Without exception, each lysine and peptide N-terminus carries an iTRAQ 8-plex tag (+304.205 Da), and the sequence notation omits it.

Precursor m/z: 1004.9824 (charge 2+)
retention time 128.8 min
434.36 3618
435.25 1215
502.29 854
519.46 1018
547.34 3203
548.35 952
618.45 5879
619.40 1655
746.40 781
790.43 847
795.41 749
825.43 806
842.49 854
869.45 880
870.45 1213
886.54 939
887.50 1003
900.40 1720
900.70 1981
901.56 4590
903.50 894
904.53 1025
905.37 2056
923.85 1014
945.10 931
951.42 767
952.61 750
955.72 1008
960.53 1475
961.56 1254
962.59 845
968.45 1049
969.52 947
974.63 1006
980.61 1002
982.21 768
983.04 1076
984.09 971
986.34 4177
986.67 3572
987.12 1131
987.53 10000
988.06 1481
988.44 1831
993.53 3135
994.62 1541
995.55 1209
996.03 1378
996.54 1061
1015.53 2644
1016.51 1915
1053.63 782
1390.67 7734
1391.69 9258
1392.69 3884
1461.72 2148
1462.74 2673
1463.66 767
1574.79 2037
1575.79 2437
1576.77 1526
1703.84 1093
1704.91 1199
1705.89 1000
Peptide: ELAPYDENWFYTR with an M+1 precursor
Estimated confidence: 0.30
Close rivals: ELAPYDEN(deam)WFYTR 0.15
Deamidation and a 13C precursor both add about 1 Da.
Identified fragments (top candidate): y10 1390.67 | b3 618.45 | b1 434.36 | b2 547.34 | b6 993.53 | y7 1015.53 | y12 M+1 1575.79 | y11 1461.72 | y12 1574.79 | y7 M+1 1016.51 | b3 M+1 619.40 | b6 M+1 994.62 | b1 M+1 435.25 | a2 519.46 | b2 M+1 548.35 | y6 886.54 | y6-NH3 869.45

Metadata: This one is from Rattus norvegicus. Conditions of this sample: strain: Sprague Dawley; material: primary neonatal cardiomyocytes; treatment: anti-Flag immunoprecipitation; medium: DMEM/F12 with 10% fetal bovine serum; mixed conditions: 3 Flag-MEF2A transfected and 3 non-transfected control IPs. Digestion enzyme: trypsin. Setup: Orbitrap Fusion, CID. The fragment scans are low resolution (about ±0.5 m/z).